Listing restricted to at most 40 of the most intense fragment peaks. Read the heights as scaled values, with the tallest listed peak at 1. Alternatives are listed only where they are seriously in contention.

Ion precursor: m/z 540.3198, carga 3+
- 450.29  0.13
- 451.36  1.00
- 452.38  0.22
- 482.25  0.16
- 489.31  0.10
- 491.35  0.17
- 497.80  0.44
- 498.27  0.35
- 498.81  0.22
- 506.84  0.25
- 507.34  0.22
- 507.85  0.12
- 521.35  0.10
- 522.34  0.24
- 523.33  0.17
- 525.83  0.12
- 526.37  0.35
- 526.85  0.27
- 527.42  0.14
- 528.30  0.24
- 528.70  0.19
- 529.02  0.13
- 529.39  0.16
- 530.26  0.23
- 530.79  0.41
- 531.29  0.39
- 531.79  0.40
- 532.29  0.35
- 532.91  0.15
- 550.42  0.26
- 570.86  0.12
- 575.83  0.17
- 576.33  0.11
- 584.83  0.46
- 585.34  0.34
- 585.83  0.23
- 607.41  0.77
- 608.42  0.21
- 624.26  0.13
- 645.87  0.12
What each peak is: 550.42: y(2), 607.41: y(3), 450.29: b(8)++, 506.84: b(9)++, 451.36: y(1) or b(4), 584.83: b(11)++ or y(8)++, 608.42: y(3) M+1
Interpretation: EHALLAYTLGVK(itraq8)
Estimated confidence: 98%
Modifications: an iTRAQ 8-plex tag on K12
Elemental formula: C68[13C]7H123N18[15N]O20
Error: -1.3 ppm
Intensity explained: 30%
Bond coverage: 3 of 11
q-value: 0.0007
Precursor neutral mass: 1617.938 Da
Residues the ladder does not order: E1-T8, V11-K12

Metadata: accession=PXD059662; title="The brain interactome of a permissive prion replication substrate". Source organism: Mus musculus. Conditions of this sample: material: brain; treatment: in vivo formaldehyde crosslinking (transcardiac perfusion); extract: anti-PrP immunoprecipitation eluate (HuM-D18 Fab), tryptic peptides. The proteins had been digested by trypsin. Instrument: Orbitrap Fusion (fragmentation by CID). Low-resolution MS/MS; allow 0.5 m/z on fragment masses.